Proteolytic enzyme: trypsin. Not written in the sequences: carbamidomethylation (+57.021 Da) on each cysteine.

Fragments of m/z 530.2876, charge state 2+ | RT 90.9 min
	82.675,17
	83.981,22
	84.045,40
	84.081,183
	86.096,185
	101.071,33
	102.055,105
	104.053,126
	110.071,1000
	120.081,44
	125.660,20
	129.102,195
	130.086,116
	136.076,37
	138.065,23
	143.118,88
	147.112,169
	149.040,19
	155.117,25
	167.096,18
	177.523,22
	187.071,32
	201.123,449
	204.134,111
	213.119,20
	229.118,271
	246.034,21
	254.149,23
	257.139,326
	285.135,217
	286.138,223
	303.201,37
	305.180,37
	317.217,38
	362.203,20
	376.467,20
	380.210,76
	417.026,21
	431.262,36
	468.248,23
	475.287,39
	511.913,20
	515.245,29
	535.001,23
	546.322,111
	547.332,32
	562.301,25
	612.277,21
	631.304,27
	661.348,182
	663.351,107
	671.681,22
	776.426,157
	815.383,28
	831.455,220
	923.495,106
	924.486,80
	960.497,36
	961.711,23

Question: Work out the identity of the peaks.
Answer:
201.123  a2
229.118  b2
286.138  b3
831.455  y9
129.102  y1-H2O
86.096  imm L/I
84.081  imm K-NH3
661.348  y7
147.112  y1
130.086  y1-NH3
546.322  y6
204.134  y2
102.055  imm E
84.045  imm E-H2O
475.287  y5
317.217  y3
960.497  y10

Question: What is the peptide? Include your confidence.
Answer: VEGIDAGTLGK
How sure: 99%